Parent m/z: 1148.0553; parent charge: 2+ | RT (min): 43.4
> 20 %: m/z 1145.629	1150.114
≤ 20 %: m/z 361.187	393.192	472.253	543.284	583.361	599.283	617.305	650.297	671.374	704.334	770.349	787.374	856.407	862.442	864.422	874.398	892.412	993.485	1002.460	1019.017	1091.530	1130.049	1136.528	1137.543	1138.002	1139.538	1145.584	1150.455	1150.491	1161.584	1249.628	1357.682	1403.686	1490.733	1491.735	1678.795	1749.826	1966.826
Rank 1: NFVGQASTSPGISGQTIQESMR
Assignment confidence: firm
Modifications: none
Formula: C95H155N29O35S
Error: -0.0 ppm
Cleavages seen: 11 of 21
Neutral mass: 2294.096 Da
Interpreted peaks: y3 +SMR at 393.192, y5 +QE at 650.297, y7 +TI at 864.422, y10 +SGQ at 1136.528, y11 +I at 1249.628, y13 +PG at 1403.686, y14 +S at 1490.733, y16 +ST at 1678.795, y17 +A at 1749.826, b3 +NFV at 361.187, b6 +GQA at 617.305, b7 +S at 704.334, b9 +TS at 892.412, b6-H2O at 599.283, b8-H2O at 787.374, b9-H2O at 874.398, prec-NH3++ at 1139.538

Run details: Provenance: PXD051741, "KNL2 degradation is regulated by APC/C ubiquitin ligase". Organism(s): Arabidopsis thaliana. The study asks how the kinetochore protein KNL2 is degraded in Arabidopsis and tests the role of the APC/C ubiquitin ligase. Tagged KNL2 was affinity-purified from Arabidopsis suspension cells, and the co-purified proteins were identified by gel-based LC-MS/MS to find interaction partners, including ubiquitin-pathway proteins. Conditions of this sample: extract: IgG bead affinity purification, in-gel tryptic digest. The digesting enzyme was trypsin. Acquisition was done on maXis.